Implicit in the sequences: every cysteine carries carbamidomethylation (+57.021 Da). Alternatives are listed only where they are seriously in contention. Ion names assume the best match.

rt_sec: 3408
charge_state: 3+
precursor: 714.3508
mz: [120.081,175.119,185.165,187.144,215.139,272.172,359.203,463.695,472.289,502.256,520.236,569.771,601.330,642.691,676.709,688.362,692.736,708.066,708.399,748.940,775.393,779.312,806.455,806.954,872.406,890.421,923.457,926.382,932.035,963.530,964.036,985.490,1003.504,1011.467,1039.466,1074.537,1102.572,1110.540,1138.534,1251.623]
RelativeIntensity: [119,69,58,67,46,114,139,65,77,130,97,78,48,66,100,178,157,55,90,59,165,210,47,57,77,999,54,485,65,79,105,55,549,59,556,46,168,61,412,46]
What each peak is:
- 175.119: y1 +R
- 272.172: y2 +P
- 472.289: y4 +SL
- 601.330: y5 +E
- 688.362: y6 +S
- 775.393: y7 +S
- 890.421: y8 +N[Deamidated]
- 1003.504: y9 +L
- 502.256: y9²⁺
- 1102.572: y10 +V
- 779.312: b6
- 926.382: b7 +F
- 463.695: b7²⁺
- 1039.466: b8 +I
- 520.236: b8²⁺
- 1138.534: b9 +V
- 569.771: b9²⁺
- 1251.623: b10 +L
- 872.406: y8-H2O
- 985.490: y9-H2O
- 1074.537: b9-CH4SO
- 1011.467: a8
- 1110.540: a9
- 120.081: Imm-F
Rank 1: RSWM[Oxidation]SDFIVLN[Deamidated]SSESLPR [85%] or RSW[Oxidation]MSDFIVLN[Deamidated]SSESLPR [15%]
Localization is not certain.
Formula: C93H145N25O31S
Monoisotopic mass: 2140.0259 Da
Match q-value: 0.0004
Residues the ladder does not order: R1-D6, S15-L16

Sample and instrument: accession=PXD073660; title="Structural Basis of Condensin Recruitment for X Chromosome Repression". The origin of the sample is Caenorhabditis elegans. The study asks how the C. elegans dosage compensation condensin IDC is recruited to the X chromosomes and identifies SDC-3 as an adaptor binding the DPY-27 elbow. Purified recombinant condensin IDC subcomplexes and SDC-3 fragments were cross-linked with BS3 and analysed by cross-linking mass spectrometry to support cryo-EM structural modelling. The sample: treatment: BS3 cross-linking; dose: 0.5 mM BS3; extract: in-gel trypsin digest of cross-linked bands. enzyme=trypsin. Run on Orbitrap Ascend.